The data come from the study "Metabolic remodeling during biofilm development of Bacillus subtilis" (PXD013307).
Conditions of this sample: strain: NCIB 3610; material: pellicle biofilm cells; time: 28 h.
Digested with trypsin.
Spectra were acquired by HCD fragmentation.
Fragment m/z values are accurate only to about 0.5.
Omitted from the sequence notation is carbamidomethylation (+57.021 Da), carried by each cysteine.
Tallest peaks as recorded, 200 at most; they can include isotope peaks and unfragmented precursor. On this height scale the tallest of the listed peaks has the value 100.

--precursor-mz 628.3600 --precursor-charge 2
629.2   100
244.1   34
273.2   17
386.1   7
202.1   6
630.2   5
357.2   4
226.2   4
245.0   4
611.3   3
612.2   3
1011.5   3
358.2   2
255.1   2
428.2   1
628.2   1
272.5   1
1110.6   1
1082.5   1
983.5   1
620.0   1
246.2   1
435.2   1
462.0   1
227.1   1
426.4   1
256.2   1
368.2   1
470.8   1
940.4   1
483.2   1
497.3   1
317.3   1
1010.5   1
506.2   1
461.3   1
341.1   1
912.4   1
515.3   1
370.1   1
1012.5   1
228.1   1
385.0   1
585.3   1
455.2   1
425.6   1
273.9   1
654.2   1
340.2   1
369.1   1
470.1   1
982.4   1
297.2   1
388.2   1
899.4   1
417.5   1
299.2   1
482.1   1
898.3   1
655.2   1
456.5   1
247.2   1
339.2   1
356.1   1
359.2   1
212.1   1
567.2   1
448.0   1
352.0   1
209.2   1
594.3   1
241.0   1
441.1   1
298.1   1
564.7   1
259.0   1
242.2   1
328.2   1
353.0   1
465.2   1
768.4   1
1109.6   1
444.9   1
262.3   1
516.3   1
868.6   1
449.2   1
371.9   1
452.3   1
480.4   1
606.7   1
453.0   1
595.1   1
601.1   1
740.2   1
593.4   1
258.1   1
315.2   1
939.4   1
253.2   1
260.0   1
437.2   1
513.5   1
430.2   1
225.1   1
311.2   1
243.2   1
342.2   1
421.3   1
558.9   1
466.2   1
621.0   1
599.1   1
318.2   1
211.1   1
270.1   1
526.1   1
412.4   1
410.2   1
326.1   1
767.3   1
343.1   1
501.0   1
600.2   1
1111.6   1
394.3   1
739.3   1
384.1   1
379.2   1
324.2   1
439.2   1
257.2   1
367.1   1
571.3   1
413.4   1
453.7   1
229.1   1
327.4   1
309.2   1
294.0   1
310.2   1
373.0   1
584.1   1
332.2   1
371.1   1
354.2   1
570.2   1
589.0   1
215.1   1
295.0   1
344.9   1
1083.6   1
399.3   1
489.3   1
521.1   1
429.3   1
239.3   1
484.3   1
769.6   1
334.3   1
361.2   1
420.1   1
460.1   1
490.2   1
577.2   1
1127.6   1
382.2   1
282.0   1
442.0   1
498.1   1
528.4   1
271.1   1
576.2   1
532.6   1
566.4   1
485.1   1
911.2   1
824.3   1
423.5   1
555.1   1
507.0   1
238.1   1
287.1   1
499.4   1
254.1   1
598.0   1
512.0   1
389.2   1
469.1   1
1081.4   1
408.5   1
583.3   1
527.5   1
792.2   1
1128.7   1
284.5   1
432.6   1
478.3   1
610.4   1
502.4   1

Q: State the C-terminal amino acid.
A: Lysine, written K.

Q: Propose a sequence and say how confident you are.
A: SNRPAQLTAAVK
Reliability: 99%

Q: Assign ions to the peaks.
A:
m/z 202.1: b2
m/z 317.3: y3
m/z 341.1: b3-NH3
m/z 1010.5: b10

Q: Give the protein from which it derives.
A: Uncharacterized protein YwpF (ywpF, P94588), residues 75 to 86.

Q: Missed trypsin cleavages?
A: No, none.